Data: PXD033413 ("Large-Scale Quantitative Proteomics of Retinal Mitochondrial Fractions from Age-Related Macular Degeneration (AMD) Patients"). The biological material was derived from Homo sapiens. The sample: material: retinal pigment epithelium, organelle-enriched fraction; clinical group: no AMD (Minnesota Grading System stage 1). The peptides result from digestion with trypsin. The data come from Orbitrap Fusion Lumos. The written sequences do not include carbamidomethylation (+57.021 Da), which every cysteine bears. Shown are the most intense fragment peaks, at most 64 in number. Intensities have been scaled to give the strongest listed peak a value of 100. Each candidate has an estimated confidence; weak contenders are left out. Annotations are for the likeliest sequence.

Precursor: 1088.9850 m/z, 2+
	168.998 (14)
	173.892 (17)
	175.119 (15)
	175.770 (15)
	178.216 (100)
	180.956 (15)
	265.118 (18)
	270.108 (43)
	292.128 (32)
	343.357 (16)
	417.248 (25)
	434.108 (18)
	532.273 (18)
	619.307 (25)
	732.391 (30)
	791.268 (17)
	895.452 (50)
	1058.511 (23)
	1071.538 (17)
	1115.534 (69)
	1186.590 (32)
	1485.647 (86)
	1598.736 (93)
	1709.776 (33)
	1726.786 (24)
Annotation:
m/z 175.119: y1+ +R
m/z 417.248: y3+ +LE
m/z 532.273: y4+ +D
m/z 619.307: y5+ +S
m/z 732.391: y6+ +L
m/z 895.452: y7+ +Y
m/z 1058.511: y8+ +Y
m/z 1115.534: y9+ +G
m/z 1186.590: y10+ +A
m/z 1485.647: y13+ +N(-nh3)DS
m/z 1598.736: y14+ +L
m/z 1726.786: y15+ +Q
m/z 1709.776: y15-NH3+
m/z 270.108: b3-H2O+
m/z 292.128: int(YQ)
Possible sequences:
#1 ASEYQLN(-nh3)DSAGYYLSDLER | 70%
#2 none of these | 30%